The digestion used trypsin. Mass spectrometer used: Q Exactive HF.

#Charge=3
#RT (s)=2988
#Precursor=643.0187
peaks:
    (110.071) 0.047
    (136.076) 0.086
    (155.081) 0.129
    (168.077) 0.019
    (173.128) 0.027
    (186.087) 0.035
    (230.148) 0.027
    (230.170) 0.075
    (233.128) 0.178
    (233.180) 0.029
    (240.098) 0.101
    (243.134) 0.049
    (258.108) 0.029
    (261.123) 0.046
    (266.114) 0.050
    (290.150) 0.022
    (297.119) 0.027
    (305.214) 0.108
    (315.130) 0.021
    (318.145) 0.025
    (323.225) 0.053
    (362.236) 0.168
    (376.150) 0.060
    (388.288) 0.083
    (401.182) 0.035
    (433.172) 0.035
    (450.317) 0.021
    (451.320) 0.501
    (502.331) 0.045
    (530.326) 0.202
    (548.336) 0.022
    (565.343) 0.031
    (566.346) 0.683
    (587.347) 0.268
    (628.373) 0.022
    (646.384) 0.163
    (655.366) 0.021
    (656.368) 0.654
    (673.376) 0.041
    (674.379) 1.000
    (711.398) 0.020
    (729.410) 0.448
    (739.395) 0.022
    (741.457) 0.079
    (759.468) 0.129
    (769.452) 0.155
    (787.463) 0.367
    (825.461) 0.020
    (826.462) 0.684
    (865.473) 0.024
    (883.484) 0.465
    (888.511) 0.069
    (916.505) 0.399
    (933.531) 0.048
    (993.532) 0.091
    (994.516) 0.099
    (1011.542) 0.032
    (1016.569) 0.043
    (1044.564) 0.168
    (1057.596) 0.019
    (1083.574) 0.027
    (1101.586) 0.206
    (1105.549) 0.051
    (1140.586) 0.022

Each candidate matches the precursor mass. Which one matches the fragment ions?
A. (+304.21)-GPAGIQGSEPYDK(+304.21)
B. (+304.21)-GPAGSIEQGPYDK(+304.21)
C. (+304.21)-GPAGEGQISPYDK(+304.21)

The peptide is (+304.21)-GPAGSIEQGPYDK(+304.21) (B). Series b and y, matched ions: 8 for A, 15 for B and 8 for C.

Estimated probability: 99%
Ion assignments: {"y_1 +K(+304.21)": 451.320, "y_2 +D": 566.346, "y_3 +Y": 729.410, "y_4 +P": 826.462, "y_5 +G": 883.484, "y_6 +Q": 1011.542, "y_7 +E": 1140.586, "b_1 +(+304.21)-G": 362.236, "b_3 +PA": 530.326, "b_4 +G": 587.347, "b_5 +S": 674.379, "b_6 +I": 787.463, "b_7 +E": 916.505, "b_8 +Q": 1044.564, "b_9 +G": 1101.586, "y_2-H2O": 548.336, "y_3-H2O": 711.398, "y_5-H2O": 865.473, "y_6-H2O": 993.532, "y_6-NH3": 994.516, "b_5-H2O": 656.368, "b_6-H2O": 769.452, "b_9-H2O": 1083.574, "a_3": 502.331, "a_5": 646.384, "a_6": 759.468, "a_7": 888.511, "a_8": 1016.569, "internal GP": 155.081, "internal QG": 186.087, "internal PY-CO": 233.128, "internal EQ-H2O": 240.098, "internal IE": 243.134, "internal EQ": 258.108, "internal PY": 261.123, "internal EQG-H2O": 297.119, "internal EQG": 315.130, "internal GPY": 318.145, "internal PYD": 376.150, "internal GPYD": 433.172, "immonium Y": 136.076, "cleaved tag": 305.214}